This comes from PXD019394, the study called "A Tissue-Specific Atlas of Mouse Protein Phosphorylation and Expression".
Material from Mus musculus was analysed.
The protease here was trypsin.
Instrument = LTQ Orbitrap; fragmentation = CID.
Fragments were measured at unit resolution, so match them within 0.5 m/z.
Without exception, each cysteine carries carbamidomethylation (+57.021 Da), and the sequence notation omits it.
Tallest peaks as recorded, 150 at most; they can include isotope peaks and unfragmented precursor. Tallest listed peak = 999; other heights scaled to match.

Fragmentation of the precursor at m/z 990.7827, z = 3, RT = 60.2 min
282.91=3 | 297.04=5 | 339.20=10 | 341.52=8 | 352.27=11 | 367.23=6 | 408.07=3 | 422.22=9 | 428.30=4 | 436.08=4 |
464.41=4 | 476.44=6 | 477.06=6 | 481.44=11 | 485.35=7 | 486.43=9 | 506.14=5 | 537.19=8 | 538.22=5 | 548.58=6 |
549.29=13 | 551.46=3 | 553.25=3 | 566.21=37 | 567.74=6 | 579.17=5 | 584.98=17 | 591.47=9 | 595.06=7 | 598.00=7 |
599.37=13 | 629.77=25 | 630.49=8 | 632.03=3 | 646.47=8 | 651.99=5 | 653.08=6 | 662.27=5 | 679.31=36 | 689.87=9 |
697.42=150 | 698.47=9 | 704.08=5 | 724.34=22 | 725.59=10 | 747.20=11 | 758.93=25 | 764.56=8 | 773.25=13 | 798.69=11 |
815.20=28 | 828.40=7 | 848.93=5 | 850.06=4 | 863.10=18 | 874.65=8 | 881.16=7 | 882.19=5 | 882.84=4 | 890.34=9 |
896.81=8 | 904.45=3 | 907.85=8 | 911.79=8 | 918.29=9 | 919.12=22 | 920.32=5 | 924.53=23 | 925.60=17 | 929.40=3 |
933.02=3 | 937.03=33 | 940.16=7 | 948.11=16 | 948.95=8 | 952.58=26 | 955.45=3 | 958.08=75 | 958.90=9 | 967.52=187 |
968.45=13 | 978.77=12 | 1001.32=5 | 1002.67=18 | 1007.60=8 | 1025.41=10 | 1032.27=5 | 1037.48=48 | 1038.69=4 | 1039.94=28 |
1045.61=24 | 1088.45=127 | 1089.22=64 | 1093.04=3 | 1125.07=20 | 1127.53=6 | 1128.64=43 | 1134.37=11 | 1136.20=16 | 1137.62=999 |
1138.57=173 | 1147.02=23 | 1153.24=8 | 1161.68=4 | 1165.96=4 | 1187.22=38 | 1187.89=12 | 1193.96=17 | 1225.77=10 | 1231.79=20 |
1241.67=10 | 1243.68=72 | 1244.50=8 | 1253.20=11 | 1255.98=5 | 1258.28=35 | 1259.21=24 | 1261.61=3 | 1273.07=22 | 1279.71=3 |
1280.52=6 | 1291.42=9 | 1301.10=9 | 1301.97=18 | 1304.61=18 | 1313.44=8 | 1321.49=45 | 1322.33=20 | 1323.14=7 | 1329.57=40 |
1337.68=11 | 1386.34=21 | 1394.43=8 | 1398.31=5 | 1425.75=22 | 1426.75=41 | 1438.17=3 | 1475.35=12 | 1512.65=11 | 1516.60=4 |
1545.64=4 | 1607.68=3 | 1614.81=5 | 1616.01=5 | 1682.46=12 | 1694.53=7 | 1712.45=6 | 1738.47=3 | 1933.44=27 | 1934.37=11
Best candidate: GAALGDLVPSRPPS(ph)FS(ph)PCPAEDLFPGR
Confidence: 0.95
Explained intensity: 56% | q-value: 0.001
Labelled peaks:
* 1137.62 = y19^2+
* 967.52 = y16^2+
* 697.42 = b8 or y17^3+
* 1088.45 = y19-98^2+
* 1243.68 = y21^2+
* 1037.48 = b11
* 1329.57 = y23^2+
* 1187.22 = y20^2+
* 679.31 = b8-18
* 1258.28 = y11
* 1039.94 = y18-98^2+
* 815.20 = y7-18
* 1933.44 = y16
* 629.77 = y11^2+
* 1259.21 = y11 iso1
* 1045.61 = y17^2+
* 924.53 = y24^3+
* 1273.07 = b24-98^2+
* 724.34 = b15-98^2+
* 1386.34 = y24^2+
* 1125.07 = b21-18^2+
* 1934.37 = y16 iso1